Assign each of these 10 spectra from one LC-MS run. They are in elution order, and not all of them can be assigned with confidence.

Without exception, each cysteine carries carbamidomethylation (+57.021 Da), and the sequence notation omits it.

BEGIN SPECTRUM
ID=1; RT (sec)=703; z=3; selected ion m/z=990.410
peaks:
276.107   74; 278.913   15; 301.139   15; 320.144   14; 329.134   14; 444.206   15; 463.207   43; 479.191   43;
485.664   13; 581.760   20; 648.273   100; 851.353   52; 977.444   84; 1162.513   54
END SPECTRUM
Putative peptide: no reliable match
Neutral mass: 2968.208 Da

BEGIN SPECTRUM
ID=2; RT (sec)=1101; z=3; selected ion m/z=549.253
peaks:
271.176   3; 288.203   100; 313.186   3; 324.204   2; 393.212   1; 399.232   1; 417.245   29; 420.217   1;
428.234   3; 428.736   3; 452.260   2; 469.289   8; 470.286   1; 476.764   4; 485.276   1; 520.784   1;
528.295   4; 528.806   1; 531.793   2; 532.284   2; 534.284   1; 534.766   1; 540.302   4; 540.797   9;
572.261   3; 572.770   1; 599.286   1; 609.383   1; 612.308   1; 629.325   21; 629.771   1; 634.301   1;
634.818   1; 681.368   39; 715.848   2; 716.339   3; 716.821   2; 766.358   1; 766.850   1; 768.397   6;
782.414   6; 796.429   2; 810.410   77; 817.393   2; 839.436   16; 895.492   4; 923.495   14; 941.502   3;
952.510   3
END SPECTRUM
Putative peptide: DVAEDIGMHESTVSR, probability 0.55
Neutral mass: 1644.737 Da
Matched peaks:
* 716.339 = y13++

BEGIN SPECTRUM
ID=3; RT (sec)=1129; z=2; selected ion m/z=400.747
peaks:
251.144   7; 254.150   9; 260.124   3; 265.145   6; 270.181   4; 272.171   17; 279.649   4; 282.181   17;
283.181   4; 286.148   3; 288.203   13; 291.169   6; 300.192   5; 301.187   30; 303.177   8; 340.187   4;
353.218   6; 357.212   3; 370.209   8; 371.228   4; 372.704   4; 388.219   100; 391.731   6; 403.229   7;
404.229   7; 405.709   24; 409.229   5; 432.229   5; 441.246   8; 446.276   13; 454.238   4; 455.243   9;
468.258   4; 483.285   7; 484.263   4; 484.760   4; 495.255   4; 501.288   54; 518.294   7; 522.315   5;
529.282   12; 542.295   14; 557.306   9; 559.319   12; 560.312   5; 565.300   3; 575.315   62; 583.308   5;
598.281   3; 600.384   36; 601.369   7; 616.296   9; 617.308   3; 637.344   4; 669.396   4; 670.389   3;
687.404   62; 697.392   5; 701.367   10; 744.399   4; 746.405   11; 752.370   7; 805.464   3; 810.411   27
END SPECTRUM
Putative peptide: LSVLPSGK, probability 0.60
Neutral mass: 799.479 Da
Matched peaks:
* 282.181 = b3-H2O
* 291.169 = y3
* 300.192 = b3
* 370.209 = y4-H2O
* 388.219 = y4
* 483.285 = y5-H2O
* 669.396 = y7-H2O
* 670.389 = y7-NH3
* 687.404 = y7

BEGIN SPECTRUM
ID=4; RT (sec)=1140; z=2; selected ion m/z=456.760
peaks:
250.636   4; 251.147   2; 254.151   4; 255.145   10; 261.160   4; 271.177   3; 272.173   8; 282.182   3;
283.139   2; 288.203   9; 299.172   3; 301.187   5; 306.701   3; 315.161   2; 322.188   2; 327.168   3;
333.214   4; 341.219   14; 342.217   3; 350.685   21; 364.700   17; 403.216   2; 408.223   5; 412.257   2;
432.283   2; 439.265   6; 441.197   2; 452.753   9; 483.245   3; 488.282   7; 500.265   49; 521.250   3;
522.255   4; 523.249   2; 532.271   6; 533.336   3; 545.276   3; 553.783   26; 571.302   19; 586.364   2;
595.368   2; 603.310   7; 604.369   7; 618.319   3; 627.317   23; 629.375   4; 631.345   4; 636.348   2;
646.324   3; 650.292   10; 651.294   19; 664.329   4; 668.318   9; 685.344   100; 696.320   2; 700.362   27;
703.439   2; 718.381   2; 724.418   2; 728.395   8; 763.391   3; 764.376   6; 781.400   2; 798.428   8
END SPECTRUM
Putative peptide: LINAPMPR isolated at M+1, probability 0.90
Mods: none
Matched intensity: 43%
Cleavages seen: 6 of 7
Neutral mass: 911.505 Da (M+1 peak)
Matched peaks:
* 250.636 = y4++
* 255.145 = y2-NH3
* 272.173 = y2
* 283.139 = NAP internal
* 299.172 = INA internal
* 341.219 = b3
* 403.216 = y3
* 412.257 = b4
* 500.265 = y4
* 571.302 = y5
* 668.318 = y6-NH3
* 685.344 = y6
* 781.400 = y7-NH3
* 798.428 = y7

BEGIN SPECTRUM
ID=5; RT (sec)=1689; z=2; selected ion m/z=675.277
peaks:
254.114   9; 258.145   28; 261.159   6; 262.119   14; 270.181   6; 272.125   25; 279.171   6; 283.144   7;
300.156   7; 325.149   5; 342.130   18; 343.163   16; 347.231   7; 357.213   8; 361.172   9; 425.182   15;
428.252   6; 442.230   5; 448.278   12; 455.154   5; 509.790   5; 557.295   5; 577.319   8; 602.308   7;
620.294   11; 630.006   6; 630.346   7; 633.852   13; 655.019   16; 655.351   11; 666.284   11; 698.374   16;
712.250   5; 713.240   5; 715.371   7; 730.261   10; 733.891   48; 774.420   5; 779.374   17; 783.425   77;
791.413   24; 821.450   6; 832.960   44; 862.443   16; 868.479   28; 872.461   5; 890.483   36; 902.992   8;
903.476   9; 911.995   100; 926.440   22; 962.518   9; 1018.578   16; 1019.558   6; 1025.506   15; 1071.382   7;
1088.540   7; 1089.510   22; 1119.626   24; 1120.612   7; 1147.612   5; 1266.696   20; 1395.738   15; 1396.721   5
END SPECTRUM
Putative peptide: QGGNDEEPEDFL, probability 0.55
Neutral mass: 1348.539 Da
Matched peaks:
* 261.159 = y2-H2O
* 279.171 = y2
* 455.154 = b5-NH3
* 620.294 = y5
* 666.284 = prec-H2O++
* 712.250 = b7-H2O
* 713.240 = b7-NH3
* 730.261 = b7
* 1071.382 = b10
Probable second peptide in the scan: NFYFLEM(+15.99)NTR, 2+, precursor 675.81. Ions: b2 262.119, b3 425.182, y6 779.374, y7 926.440, y8 1089.510

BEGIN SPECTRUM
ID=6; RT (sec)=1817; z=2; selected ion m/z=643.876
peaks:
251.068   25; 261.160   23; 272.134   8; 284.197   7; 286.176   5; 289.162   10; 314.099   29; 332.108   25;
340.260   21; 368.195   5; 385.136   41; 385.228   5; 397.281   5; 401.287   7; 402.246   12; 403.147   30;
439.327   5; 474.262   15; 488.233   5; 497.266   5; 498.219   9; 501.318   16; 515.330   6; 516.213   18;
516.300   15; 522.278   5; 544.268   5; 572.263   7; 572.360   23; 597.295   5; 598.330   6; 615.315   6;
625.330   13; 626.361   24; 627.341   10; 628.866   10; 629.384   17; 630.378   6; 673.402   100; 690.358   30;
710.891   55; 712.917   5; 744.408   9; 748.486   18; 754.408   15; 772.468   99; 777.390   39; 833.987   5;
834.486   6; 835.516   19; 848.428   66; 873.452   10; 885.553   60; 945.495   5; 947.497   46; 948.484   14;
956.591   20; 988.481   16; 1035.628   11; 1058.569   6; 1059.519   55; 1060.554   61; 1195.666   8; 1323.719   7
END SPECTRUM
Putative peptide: LIIVASPAAFER, probability 0.85
Mods: none
Matched intensity: 17%
Cleavages seen: 4 of 11
From protein: General secretion pathway protein D (gspD, Q1D9E0)
Neutral mass: 1285.737 Da
Matched peaks:
* 340.260 = b3
* 439.327 = b4
* 522.278 = y10-NH3++
* 690.358 = y6
* 777.390 = y7
* 848.428 = y8
* 947.497 = y9
Probable second peptide in the scan: DDTALVTAVLNR, 2+, precursor 644.35. Ions: y2 289.162, b3 332.108, y3 402.246, b4 403.147, y4 501.318, y6 673.402, y7 772.468, y8 885.553, y9 956.591

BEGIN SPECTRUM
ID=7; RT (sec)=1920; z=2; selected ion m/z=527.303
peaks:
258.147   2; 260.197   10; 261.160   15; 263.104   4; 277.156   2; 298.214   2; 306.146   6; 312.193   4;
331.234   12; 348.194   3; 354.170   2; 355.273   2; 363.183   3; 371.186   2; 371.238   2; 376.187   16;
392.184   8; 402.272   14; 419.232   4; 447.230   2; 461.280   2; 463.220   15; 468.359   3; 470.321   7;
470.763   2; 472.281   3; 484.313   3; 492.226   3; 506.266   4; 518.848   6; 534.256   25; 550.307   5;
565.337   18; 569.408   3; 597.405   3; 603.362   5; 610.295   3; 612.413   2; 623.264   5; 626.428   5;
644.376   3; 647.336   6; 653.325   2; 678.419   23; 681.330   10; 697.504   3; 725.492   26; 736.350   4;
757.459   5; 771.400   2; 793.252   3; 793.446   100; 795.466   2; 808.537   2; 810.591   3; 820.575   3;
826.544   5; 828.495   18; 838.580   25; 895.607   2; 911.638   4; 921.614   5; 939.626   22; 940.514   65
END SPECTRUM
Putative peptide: no peptide assigned
Neutral mass: 1052.591 Da

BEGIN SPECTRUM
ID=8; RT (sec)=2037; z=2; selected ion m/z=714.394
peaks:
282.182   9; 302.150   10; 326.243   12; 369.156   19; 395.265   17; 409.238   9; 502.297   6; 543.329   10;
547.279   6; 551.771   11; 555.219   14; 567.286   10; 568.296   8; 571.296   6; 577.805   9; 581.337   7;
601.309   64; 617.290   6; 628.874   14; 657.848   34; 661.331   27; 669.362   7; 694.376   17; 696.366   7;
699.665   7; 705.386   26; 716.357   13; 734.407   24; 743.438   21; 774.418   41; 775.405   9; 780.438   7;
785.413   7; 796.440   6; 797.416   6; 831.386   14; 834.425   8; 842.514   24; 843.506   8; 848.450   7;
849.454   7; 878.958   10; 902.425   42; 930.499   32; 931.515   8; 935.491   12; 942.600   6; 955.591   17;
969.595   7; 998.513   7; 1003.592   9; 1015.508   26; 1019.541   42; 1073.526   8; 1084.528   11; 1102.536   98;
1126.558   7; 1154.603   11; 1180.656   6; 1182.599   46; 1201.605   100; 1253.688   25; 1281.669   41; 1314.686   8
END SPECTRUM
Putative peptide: no confident match
Neutral mass: 1426.773 Da
Some peaks fit a peptide that may have been co-isolated: GNPGFLVSIPASLR, 2+, precursor 714.40. Ions: y5 543.329, y7 743.438, y8 842.514, y9 955.591, b13 1253.688

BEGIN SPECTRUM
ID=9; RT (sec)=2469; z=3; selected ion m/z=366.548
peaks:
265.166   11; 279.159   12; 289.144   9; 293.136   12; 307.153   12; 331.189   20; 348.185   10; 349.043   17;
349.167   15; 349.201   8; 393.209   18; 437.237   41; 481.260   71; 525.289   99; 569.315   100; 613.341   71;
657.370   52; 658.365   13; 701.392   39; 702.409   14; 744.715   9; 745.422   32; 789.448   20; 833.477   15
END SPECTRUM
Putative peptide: no peptide assigned
Neutral mass: 1096.622 Da

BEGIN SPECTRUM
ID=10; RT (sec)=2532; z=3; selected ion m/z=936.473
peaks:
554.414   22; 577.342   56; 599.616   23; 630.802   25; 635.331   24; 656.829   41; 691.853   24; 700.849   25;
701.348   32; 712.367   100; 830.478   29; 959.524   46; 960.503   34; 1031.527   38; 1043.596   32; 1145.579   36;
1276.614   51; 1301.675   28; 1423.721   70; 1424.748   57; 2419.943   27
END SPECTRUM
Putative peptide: LPGMYLAVDAAGTSALMDAETVQEVVR, probability 0.60
Neutral mass: 2806.397 Da
Matched peaks:
* 830.478 = y7
* 959.524 = y8
* 960.503 = b9
* 1031.527 = b10
* 1145.579 = y10
* 1276.614 = y11

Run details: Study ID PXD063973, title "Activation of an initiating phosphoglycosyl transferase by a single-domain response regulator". Source species: Myxococcus xanthus DK 1622. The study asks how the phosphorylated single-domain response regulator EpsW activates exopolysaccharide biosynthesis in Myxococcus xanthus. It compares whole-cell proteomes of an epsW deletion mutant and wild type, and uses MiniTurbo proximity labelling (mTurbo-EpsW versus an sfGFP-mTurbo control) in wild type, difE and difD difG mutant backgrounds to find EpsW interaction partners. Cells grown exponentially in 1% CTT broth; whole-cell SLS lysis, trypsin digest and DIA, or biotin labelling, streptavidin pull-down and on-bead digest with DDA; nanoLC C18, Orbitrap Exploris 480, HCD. The sample: strain: DK1622 background; material: cells. Protease for the digest: trypsin. The peptide ions were fragmented by HCD; the mass spectrometer was Orbitrap Exploris 480.